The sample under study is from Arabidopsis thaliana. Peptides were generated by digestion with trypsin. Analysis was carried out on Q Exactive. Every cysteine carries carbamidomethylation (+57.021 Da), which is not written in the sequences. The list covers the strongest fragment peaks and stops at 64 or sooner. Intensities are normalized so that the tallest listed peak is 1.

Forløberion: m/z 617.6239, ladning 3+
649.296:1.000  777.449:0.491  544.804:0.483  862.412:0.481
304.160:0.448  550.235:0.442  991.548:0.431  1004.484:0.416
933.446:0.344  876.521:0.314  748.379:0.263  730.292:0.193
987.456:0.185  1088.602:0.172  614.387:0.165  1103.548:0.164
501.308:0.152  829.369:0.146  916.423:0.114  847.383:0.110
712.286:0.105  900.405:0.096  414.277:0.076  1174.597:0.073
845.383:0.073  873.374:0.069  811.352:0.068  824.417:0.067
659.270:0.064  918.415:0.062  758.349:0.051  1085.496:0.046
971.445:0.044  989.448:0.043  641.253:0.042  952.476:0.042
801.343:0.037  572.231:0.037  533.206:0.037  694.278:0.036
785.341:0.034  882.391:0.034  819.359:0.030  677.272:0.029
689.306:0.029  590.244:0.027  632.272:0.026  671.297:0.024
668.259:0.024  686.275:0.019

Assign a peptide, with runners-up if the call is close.
1. GTNSDTTAVAANVVMDER	confident

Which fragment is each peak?
304.160: y2+ | 533.206: y4-NH3+ | 550.235: y4+ | 632.272: y5-NH3+ | 649.296: y5+ | 659.270: b7-H2O+ | 677.272: b7+ | 730.292: b8-H2O+ | 748.379: y6+ | 829.369: b9-H2O+ | 845.383: y7-NH3+ | 847.383: b9+ | 862.412: y7+ | 900.405: b10-H2O+ | 916.423: y8-NH3+ | 918.415: b10+ | 933.446: y8+ | 971.445: b11-H2O+ | 987.456: y9-NH3+ | 989.448: b11+ | 1004.484: y9+ | 1085.496: b12-H2O+ | 1103.548: y10+ | 1174.597: y11+
Further peaks fit a co-eluting peptide: GSPDVYLSGPIK (2+, m/z 616.83): 614.387: y6+ | 777.449: y7+ | 876.521: y8+ | 991.548: y9+ | 1088.602: y10+